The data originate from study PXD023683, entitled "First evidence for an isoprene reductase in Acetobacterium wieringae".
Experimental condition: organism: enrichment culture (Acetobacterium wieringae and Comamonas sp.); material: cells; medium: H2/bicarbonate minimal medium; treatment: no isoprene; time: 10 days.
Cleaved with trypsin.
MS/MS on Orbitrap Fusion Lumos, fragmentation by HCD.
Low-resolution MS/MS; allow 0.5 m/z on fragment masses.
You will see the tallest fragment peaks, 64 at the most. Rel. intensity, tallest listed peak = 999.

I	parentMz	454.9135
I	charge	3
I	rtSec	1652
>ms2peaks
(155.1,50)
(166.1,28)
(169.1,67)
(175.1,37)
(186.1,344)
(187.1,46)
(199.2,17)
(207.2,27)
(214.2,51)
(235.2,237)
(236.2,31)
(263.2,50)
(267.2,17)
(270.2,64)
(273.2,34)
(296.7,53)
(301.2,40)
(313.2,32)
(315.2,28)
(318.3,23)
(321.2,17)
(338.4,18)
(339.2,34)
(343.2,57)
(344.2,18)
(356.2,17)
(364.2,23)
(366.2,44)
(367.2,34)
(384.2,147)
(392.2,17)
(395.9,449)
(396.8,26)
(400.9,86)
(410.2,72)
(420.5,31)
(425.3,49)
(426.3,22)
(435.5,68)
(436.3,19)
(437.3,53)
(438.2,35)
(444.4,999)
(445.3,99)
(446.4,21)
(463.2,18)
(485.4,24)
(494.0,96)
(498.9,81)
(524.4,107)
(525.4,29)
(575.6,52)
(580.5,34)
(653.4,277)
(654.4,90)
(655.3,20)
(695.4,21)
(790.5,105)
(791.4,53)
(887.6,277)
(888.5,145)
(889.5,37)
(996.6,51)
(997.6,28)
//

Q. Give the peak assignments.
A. 175.1 [y1], 186.1 [a2], 214.2 [b2], 384.2 [y9^3], 395.9 [y6^2], 425.3 [y3], 444.4 [y7^2], 494.0 [y8^2], 524.4 [y4], 525.4 [y4 isotope], 575.6 [y9^2], 653.4 [y5], 654.4 [y5 isotope], 790.5 [y6], 791.4 [y6 isotope], 887.6 [y7], 888.5 [y7 isotope]

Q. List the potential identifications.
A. NVYVPHEVHIR (firm)

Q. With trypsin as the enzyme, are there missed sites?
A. Count: 0.

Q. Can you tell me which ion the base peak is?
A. The ion y7^2 gives the peak at m/z 444.4; it corresponds to the last 7 residues (PHEVHIR), charge 2+.

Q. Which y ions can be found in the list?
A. y1, y3, y4, y5, y6, y7, y8 and y9.

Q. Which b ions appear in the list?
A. b2.